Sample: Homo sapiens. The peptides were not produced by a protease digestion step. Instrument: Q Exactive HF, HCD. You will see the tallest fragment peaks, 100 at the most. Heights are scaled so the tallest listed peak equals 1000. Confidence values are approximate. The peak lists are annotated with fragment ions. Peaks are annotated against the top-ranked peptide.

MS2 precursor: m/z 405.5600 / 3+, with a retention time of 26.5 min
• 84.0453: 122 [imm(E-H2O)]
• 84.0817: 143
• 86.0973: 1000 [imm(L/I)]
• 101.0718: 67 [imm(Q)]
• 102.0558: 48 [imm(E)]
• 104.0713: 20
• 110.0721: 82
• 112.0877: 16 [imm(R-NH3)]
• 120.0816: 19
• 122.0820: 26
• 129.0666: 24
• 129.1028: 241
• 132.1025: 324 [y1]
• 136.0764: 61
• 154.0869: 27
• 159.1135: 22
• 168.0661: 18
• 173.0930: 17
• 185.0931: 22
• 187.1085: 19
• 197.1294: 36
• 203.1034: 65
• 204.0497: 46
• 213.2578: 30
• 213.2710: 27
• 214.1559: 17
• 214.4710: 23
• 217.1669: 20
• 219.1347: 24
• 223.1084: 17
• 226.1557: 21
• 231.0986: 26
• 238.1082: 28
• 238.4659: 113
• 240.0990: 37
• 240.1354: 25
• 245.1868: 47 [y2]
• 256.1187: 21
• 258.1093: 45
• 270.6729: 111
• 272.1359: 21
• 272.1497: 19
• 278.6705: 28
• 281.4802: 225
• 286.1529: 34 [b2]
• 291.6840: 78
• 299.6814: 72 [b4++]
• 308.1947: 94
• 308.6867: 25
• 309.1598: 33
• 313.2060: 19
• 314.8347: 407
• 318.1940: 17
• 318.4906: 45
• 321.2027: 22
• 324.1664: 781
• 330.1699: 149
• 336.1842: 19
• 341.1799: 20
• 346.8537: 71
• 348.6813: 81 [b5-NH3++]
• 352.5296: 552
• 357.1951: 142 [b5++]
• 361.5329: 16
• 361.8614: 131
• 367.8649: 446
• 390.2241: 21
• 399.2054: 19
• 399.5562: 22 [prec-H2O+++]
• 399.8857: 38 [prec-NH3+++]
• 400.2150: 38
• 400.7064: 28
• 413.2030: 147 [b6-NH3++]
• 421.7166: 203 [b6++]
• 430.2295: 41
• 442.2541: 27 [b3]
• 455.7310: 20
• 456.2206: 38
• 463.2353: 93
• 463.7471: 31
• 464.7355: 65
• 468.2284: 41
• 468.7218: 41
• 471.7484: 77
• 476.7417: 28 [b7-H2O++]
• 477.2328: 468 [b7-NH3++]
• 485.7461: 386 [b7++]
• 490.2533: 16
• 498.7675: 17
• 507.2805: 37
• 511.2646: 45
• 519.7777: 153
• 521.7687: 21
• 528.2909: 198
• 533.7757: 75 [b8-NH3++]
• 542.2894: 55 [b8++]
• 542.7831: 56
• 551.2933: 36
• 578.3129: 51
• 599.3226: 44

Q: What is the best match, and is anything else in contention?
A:
#1 RERRDEQIL (prob. 0.99)

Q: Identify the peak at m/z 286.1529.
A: At m/z 286.1529 the ion is b2, which denotes the first 2 residues (RE), charge 1+.